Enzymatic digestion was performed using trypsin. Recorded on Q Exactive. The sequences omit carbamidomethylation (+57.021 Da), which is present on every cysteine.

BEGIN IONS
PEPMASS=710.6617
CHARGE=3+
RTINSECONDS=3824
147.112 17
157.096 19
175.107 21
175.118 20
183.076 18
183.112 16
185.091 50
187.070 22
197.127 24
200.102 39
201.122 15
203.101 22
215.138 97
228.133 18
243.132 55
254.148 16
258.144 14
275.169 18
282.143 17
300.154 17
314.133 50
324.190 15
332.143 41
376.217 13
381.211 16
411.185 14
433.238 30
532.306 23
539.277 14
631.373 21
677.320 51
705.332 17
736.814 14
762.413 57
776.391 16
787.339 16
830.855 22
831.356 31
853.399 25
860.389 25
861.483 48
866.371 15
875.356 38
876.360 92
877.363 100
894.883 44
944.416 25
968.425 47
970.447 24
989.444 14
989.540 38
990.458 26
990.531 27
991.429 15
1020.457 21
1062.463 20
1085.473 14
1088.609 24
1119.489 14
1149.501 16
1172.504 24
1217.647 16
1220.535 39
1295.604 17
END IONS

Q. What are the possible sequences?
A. EIVGASTNWSDHQQAMAER (0.99)

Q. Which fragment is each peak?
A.
215.138 a2
243.132 b2
894.883 y16^2
831.356 y14^2+i
944.416 y17^2
1172.504 y10
970.447 y8
830.855 y14^2
175.118 y1
228.133 internal VGA
705.332 y6
787.339 y13^2
381.211 b4-H2O
866.371 y15^2
324.190 b3-H2O
539.277 b6-H2O
1085.473 y9
736.814 y12^2

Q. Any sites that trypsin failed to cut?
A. Missed cleavages: none.

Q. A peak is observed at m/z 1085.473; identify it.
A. m/z 1085.473 is identified as y9, representing the last 9 residues (DHQQAMAER), charge 1+.

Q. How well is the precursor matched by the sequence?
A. theoretical_mz=710.6605; error=+1.7 ppm.

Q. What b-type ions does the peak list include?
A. b2.